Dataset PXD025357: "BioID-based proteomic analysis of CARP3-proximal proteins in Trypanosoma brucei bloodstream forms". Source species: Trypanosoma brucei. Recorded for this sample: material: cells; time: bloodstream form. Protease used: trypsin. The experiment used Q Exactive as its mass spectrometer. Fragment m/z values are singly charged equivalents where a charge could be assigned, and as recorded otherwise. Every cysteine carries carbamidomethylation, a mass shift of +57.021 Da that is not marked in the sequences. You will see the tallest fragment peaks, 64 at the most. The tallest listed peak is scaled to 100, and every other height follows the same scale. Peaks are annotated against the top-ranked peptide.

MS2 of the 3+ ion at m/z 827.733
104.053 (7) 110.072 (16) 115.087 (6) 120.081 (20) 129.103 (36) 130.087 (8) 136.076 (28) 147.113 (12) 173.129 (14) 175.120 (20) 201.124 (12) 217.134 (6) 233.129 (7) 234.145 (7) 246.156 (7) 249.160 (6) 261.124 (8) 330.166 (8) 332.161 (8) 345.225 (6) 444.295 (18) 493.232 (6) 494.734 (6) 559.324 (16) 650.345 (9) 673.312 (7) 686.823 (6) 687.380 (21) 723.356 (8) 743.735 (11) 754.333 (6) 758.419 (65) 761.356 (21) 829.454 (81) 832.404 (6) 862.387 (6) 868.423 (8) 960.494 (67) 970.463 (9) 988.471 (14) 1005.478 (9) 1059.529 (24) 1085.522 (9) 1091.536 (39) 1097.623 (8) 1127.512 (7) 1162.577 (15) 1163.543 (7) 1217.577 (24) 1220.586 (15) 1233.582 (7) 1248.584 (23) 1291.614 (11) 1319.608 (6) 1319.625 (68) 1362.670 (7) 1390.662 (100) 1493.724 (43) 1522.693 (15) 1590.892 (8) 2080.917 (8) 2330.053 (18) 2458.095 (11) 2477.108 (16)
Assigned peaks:
104.05 immonium M
136.08 immonium Y
175.12 y1
233.13 PY-CO internal
246.16 y2
261.12 PY internal
332.16 PYA internal
345.23 y3
444.30 y4
494.73 b9 2+
559.32 y5
686.82 b13-H2O 2+
687.38 y6
758.42 y7
761.36 b14 2+
829.45 y8
862.39 b16 2+
960.49 y9
970.46 b9-H2O
988.47 b9
1085.52 b10
1091.54 y10
1127.51 y21 2+
1162.58 y11
1220.59 a11
1248.58 b11
1319.63 b12
1362.67 a13
1390.66 b13
1493.72 y14
Top hit: VKADRDESSPYAAMMAAQDVVAR (prob. 0.95)
Modified residues: none; Calculated monoisotopic mass: 2480.1788 Da; Share of listed intensity explained: 66%; Cleavages seen: 15 of 22; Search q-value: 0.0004; From protein: Small ribosomal subunit protein uS11 (RPS14, P19800); Location: 55-77; Taxon: Trypanosoma brucei; Order not shown by the fragments: V1-K2, A3-S9